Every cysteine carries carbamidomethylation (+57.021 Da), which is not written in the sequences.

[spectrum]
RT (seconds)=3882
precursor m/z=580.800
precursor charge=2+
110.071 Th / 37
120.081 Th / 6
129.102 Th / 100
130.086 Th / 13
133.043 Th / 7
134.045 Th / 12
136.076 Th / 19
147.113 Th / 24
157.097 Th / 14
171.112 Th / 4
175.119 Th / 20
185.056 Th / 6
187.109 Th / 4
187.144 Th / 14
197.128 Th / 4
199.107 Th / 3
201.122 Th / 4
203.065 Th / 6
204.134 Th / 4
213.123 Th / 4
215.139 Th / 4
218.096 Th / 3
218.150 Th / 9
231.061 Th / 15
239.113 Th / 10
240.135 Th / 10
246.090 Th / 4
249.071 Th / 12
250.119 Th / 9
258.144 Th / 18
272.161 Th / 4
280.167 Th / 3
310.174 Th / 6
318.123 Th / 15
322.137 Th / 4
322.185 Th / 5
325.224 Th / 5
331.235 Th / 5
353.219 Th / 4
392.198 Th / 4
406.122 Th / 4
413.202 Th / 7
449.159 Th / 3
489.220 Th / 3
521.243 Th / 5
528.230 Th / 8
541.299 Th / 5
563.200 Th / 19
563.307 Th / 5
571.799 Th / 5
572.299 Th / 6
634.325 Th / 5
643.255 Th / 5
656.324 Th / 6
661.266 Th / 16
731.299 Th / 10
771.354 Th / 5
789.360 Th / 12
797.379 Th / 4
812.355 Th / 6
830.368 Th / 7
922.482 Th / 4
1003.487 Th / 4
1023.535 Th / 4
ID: HTFSEEVLAK, probability 99%
Modified residues: none | Elemental formula: C52H81N13O17 | Calculated monoisotopic mass: 1159.5873 Da | Bonds covered: 6 of 9 | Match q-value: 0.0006 | Organism: Mus musculus | Residues whose order the peaks leave open: F3-E6
Explained peaks:
| m/z | ion |
|---|---|
| 147.113 | y1 |
| 218.150 | y2 |
| 331.235 | y3 |
| 922.482 | y8 |
| 1023.535 | y9 |
| 239.113 | b2 |
| 731.299 | b6 |
| 830.368 | b7 |
| 129.102 | y1-H2O |
| 130.086 | y1-NH3 |
| 201.122 | y2-NH3 |
| 812.355 | b7-H2O |
| 571.799 | parent-H2O++ |
| 110.071 | immonium H |
| 120.081 | immonium F |
| 572.299 | parent-H2O++ iso1 |
Likely also present: GVTIKPTVDDD, 2+, precursor 580.29. Ions: y1 134.045, b2 157.097, y2 249.071, b3 258.144, y6 661.266, y7 789.360, y9 1003.487

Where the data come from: Taxonomy: Mus musculus. The peptides result from digestion with trypsin. Mass spectrometer Orbitrap Exploris 480, fragmentation HCD.